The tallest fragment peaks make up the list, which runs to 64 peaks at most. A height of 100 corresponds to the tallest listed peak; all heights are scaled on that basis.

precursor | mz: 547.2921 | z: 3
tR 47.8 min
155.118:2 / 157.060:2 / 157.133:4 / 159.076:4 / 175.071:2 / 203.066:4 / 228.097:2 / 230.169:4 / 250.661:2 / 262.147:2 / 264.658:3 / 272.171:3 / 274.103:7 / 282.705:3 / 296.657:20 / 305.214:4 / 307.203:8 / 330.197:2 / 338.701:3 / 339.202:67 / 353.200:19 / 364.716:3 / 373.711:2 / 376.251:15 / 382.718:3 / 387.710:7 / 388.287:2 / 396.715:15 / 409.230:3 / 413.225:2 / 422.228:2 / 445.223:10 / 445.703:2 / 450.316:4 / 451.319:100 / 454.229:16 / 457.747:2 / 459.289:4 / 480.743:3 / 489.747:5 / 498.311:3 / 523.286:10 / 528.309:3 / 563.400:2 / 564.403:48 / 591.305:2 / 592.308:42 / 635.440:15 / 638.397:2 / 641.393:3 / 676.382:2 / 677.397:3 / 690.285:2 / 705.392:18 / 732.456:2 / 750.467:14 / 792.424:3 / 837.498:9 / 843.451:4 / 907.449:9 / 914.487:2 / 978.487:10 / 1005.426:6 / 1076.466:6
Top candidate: (+304.21)-AM(+15.99)S(+79.97)LSDALK(+304.21) - confident, 99%
Modifications: a TMTpro tag on the N-terminus, oxidation on M2, phosphorylation on S3 and a TMTpro tag on K9; Elemental formula: C55[13C]14H121N12[15N]4O24PS; Calculated mass: 1638.8549 Da; Precursor error: -0.3 ppm; Bonds covered: 8 of 8; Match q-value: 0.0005; Taxon: Homo sapiens; Precursor neutral mass: 1638.854 Da; Stretches of unproven order: none
Peaks accounted for: y1 at 451.319 | y2 at 564.403 | b3-H3PO4 at 592.308 | b4-H3PO4 at 705.392 | b1 at 376.251 | y3 at 635.440 | y4 at 750.467 | b7-H3PO4 at 978.487 | b2 at 523.286 | b6-H3PO4 at 907.449 | y5 at 837.498 | internal SDA at 274.103 | b6 at 1005.426 | b7 at 1076.466 | internal SD at 203.066 | b2-CH4SO at 459.289 | intact tag at 305.214 | y2++ at 282.705 | b5-H3PO4 at 792.424 | b3 at 690.285 | internal SD-CO at 175.071 | y4-H2O at 732.456

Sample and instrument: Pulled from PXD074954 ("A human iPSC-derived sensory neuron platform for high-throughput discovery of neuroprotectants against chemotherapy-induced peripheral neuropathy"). Biological source: Homo sapiens. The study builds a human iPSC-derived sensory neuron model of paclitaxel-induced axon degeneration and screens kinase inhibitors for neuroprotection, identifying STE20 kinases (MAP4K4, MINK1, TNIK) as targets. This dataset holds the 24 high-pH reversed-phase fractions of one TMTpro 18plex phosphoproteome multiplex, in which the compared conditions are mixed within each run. Experimental condition: run type: fraction series; extract: Fe-NTA phosphopeptide enrichment; fraction: 23. For digestion, trypsin was used. Mass spectrometer Orbitrap Ascend, fragmentation HCD.